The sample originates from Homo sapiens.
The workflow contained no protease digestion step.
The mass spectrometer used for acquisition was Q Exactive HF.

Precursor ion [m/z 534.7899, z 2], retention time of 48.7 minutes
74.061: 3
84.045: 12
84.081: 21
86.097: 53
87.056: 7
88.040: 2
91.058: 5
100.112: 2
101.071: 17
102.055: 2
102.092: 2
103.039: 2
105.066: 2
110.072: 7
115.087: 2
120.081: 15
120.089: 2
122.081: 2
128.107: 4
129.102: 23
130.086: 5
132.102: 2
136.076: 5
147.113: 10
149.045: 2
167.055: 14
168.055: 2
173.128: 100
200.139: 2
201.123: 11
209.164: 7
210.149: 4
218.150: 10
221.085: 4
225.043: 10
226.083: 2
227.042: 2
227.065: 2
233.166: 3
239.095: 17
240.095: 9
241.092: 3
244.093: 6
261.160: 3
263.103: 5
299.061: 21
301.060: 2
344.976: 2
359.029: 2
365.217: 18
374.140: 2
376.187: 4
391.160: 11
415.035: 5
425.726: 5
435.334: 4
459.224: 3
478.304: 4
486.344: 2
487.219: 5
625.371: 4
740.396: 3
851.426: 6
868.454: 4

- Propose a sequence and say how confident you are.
  SIQDFIFAK
Est. probability: 0.99

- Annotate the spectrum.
  y1: 147.113
y2: 218.150
y3: 365.217
y4: 478.304
y5: 625.371
y6: 740.396
y7: 868.454
b2: 201.123
b7: 851.426
y1-H2O: 129.102
y1-NH3: 130.086
y2-H2O: 200.139
y7-H2O 2+: 425.726
a2: 173.128
internal-FI-CO: 233.166
internal-QD: 244.093
internal-FI: 261.160
internal-DF: 263.103
internal-DFI: 376.187
internal-QDF: 391.160
immonium Q-NH3: 84.045
immonium K-NH3: 84.081
immonium L/I: 86.097
immonium D: 88.040
immonium Q: 101.071
immonium F: 120.081

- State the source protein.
  DNA polymerase zeta catalytic subunit (REV3L, O60673), residues 2903 to 2911.

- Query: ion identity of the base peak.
  What appears at m/z 173.128 is a2, namely the first 2 residues (SI), charge 1+, minus CO.